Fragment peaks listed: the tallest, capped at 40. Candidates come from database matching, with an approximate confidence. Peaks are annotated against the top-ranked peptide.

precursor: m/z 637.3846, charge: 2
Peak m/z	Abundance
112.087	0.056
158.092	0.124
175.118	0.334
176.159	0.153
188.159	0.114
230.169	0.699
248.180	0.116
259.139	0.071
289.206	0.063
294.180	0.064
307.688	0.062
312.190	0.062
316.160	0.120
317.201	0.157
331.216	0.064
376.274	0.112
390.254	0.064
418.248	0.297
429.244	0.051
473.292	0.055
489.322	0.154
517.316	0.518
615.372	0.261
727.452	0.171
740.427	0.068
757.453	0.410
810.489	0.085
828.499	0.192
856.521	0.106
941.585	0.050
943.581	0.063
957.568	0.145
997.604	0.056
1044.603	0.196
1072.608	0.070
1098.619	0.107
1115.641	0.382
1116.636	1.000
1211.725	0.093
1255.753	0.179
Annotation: 112.09 imm. R-NH3, 158.09 y1-NH3, 175.12 y1, 230.17 whole tag, 259.14 y2-NH3, 289.21 a1, 294.18 internal PLT-H2O, 312.19 internal PLT, 316.16 y3-NH3, 317.20 b1, 390.25 a2, 418.25 b2, 429.24 y4-NH3, 489.32 a3, 517.32 b3, 727.45 b5, 740.43 y7-NH3, 757.45 y7, 810.49 b6-H2O, 828.50 b6, 856.52 y8, 941.59 b7, 957.57 y9
Peptide call: [TMT6plex]-STVPLTLGTR (confidence 99%)
Chemical formula: C53[13C]4H101N14[15N]O17
Calculated mass: 1272.7604 Da
Bonds covered: 7 of 9
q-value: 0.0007
Protein match: Protein XRP2 (NEMVEDRAFT_v1g171129, A7SJ71)
Location: 212-221
Precursor neutral mass: 1272.755 Da

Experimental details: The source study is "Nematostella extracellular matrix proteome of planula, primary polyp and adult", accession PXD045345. Sample origin: Nematostella vectensis. The sample: material: decellularized mesoglea (extracellular matrix). Digestion of the proteins employed trypsin. MS/MS acquired on Q Exactive.